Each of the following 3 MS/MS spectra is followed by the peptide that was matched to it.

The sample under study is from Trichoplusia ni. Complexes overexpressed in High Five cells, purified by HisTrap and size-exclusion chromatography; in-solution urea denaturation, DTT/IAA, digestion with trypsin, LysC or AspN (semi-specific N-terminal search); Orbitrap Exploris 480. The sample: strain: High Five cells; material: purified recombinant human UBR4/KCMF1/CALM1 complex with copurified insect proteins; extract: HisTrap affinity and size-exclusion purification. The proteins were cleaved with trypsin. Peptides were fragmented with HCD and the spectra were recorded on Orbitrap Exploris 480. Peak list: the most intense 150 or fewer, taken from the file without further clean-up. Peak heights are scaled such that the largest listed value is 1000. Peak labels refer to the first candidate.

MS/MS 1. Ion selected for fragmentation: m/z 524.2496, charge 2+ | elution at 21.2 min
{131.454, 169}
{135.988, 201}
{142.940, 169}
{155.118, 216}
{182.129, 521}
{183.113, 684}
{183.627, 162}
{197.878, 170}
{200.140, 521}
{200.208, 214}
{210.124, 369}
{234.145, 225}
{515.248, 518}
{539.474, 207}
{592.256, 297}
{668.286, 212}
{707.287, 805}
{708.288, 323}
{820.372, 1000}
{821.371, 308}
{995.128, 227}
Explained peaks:
234.145 y2 +SK
592.256 y5 +DDQ
707.287 y6 +D
820.372 y7 +L
210.124 b2-H2O
668.286 b6-H2O
200.140 a2
515.248 precursor-H2O^2
708.288 y6 M+1
821.371 y7 M+1
Rank 1: QVLDDDQSK
Match probability: 99%

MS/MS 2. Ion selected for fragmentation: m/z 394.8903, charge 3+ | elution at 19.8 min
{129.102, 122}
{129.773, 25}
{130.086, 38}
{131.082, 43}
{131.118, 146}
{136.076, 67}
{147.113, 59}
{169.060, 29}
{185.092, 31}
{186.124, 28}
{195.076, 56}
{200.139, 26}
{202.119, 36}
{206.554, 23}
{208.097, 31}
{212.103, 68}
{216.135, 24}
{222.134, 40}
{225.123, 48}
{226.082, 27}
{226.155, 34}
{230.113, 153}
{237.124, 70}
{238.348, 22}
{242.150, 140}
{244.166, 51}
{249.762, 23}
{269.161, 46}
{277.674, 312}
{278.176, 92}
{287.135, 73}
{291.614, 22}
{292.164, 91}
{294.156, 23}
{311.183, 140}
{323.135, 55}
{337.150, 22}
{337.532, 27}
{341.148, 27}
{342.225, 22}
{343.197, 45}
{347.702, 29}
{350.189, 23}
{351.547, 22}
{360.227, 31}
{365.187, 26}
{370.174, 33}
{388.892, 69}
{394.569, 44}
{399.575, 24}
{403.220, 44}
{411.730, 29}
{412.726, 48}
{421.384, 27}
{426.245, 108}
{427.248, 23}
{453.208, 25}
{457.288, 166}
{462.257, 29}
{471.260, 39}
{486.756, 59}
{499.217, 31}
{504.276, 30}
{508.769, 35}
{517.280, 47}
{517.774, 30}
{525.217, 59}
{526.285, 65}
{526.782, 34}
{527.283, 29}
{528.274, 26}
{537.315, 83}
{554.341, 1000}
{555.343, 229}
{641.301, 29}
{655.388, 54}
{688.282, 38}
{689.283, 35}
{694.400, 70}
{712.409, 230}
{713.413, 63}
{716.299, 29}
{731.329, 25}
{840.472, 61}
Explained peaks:
147.113 y1 +K
244.166 y2 +P
457.288 y4 +GR
554.341 y5 +P
277.674 y5^2
655.388 y6 +T
712.409 y7 +G
840.472 y8 +Q
242.150 b2 +IQ
343.197 b3 +T
471.260 b4 +Q
528.274 b5 +G
129.102 y1-H2O
130.086 y1-NH3
226.155 y2-H2O
537.315 y5-NH3
269.161 y5-NH3^2
694.400 y7-H2O
347.702 y7-H2O^2
411.730 y8-H2O^2
462.257 y9-H2O^2
526.285 y10-H2O^2
225.123 b2-NH3
388.892 precursor-H2O^3
202.119 int(QT-CO)
212.103 int(QT-H2O)
230.113 int(QT)
287.135 int(TQG)
311.183 int(PGR)
278.176 y5^2 M+1
526.782 y10-H2O^2 M+1
527.283 y10-H2O^2 M+2
555.343 y5 M+1
713.413 y7 M+1
Rank 1: IQTQGTPGRPK
Match probability: 99%

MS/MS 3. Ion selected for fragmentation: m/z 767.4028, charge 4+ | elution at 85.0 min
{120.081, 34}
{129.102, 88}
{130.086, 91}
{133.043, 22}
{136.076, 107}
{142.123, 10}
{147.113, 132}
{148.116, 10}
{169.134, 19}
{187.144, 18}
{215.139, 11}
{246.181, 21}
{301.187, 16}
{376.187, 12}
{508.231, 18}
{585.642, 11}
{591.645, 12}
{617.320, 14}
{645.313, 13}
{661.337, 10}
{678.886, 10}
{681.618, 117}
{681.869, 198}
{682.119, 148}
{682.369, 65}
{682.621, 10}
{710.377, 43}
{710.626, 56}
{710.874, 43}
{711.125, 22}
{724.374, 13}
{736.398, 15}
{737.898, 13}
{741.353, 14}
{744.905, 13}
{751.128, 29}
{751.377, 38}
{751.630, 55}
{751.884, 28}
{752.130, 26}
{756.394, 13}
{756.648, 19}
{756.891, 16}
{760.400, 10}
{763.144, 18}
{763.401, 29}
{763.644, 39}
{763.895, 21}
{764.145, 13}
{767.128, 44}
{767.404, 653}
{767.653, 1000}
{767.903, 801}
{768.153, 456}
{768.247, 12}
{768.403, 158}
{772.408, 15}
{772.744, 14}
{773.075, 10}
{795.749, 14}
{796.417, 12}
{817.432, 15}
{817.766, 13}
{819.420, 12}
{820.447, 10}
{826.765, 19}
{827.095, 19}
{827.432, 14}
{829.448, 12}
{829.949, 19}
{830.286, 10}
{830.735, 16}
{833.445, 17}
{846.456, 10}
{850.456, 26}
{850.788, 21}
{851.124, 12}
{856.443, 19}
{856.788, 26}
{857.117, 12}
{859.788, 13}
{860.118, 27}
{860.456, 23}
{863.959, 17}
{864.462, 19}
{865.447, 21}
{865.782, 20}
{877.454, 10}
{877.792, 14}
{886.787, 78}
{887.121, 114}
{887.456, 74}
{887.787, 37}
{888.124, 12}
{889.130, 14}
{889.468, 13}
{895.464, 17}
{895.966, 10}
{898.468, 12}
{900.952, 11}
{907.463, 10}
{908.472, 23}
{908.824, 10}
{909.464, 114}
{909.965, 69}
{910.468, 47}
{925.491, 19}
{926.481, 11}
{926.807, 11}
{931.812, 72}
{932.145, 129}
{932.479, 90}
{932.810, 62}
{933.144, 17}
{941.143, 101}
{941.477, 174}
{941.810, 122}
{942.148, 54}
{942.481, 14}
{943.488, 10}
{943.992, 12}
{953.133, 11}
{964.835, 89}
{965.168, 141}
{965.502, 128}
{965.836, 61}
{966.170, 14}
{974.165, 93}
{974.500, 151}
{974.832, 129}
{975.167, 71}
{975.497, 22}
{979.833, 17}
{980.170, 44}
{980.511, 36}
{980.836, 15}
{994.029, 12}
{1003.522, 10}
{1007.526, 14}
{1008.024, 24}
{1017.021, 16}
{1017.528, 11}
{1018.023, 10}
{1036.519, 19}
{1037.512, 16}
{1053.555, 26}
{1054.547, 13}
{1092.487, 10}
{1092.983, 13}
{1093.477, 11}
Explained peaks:
147.113 y1 +K
246.181 y2 +V
925.491 y7
1053.555 y8 +Q
681.618 y22^4
710.377 y23^4 +D
678.886 b11^2
736.398 b12^2 +D
829.448 b14^2 +VS
909.464 b15^2 +C[Carbamidomethyl]
1007.526 b17^2 +PV
795.749 b20^3 +QSR
833.445 b21^3 +I
886.787 b22^3 +C[Carbamidomethyl]
941.143 b23^3 +Y
974.165 b24^3 +V
129.102 y1-H2O
130.086 y1-NH3
1036.519 y8-NH3
820.447 b14-H2O^2
900.952 b15-NH3^2
763.144 precursor-NH3^4
767.404 precursor^4
133.043 Imm-C(cam)
136.076 Imm-Y
148.116 y1 M+1
681.869 y22^4 M+1
682.119 y22^4 M+2
682.369 y22^4 M+3
710.626 y23^4 M+1
710.874 y23^4 M+2
711.125 y23^4 M+3
763.401 precursor-NH3^4 M+1
767.653 precursor^4 M+1
767.903 precursor^4 M+2
768.153 precursor^4 M+3
829.949 b14^2 M+1
887.121 b22^3 M+1
887.456 b22^3 M+2
887.787 b22^3 M+3
909.965 b15^2 M+1
910.468 b15^2 M+2
941.477 b23^3 M+1
941.810 b23^3 M+2
942.148 b23^3 M+3
974.500 b24^3 M+1
974.832 b24^3 M+2
975.167 b24^3 M+3
1008.024 b17^2 M+1
Rank 1: IDDIRLYPTIRDVSC[Carbamidomethyl]PVQSRIC[Carbamidomethyl]YVK
Match probability: 99%